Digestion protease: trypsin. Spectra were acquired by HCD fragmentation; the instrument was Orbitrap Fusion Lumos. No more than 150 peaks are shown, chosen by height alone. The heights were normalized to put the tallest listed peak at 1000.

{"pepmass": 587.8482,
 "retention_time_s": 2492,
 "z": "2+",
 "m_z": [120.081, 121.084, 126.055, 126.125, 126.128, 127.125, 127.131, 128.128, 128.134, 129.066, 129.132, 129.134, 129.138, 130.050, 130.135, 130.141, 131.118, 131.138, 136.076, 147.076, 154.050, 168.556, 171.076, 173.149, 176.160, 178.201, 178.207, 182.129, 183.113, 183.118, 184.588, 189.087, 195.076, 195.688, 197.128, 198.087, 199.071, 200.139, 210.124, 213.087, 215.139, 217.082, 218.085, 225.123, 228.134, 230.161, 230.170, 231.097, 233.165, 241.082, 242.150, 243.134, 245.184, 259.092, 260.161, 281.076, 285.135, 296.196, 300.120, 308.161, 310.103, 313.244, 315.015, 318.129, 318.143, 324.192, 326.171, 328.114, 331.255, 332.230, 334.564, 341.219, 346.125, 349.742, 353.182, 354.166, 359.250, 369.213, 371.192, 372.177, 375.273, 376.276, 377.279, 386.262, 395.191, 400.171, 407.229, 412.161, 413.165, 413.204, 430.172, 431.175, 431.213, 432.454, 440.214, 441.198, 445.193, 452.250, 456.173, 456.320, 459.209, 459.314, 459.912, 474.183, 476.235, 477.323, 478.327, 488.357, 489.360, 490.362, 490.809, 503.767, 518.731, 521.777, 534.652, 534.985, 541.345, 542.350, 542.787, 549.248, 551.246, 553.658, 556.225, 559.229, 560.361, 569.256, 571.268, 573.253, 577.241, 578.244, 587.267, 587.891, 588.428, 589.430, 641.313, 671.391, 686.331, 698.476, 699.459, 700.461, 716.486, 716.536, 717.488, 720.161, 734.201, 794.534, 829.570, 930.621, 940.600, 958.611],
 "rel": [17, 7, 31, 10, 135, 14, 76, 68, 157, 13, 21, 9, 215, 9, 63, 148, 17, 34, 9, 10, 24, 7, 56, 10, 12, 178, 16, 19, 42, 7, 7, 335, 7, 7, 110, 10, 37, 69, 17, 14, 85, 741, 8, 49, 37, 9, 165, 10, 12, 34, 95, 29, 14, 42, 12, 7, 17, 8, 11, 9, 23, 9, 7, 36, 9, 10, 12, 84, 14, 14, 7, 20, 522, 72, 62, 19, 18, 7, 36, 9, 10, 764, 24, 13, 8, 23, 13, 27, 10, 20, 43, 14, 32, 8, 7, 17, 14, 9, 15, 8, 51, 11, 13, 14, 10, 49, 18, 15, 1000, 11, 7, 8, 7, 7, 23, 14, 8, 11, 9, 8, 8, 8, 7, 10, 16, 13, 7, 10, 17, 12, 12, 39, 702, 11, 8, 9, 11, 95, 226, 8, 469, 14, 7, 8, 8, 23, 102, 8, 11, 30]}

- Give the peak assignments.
  tag reporter = 126.13, tag reporter = 126.13, tag reporter = 127.13, tag reporter = 127.13, tag reporter = 128.13, tag reporter = 128.13, tag reporter = 129.13, tag reporter = 129.13, tag reporter = 129.14, tag reporter = 130.14, tag reporter = 130.14, tag reporter = 131.14, a2 = 189.09, b2-H2O = 199.07, int QV-CO = 200.14, int EI-CO = 215.14, b2 = 217.08, b2 13C = 218.09, int EI-H2O = 225.12, int QV = 228.13, intact tag = 230.17, int EE-CO = 231.10, int EE-H2O = 241.08, int IQ = 242.15, int EI = 243.13, int EE = 259.09, a3 = 318.13, b3-H2O = 328.11, int IQV = 341.22, b3 = 346.13, int EIQ-H2O = 353.18, int EEI-H2O = 354.17, y1-NH3 = 359.25, int EIQ = 371.19, int EEI = 372.18, y1 = 376.28, y1 13C = 377.28, a4 = 431.21, b4-H2O = 441.20, b4 = 459.21, y2 = 489.36, y2 13C = 490.36, b5-H2O = 569.26, b6 = 686.33, y4-H2O = 698.48, y4-NH3 = 699.46, y4-NH3 13C = 700.46, y4 = 716.49, y4 13C = 717.49, y5 = 829.57, y6-H2O = 940.60, y6 = 958.61

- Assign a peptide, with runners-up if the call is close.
  - SEEIQVIK[TMT6plex], 0.98

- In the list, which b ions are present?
  b2, b3, b4 and b6.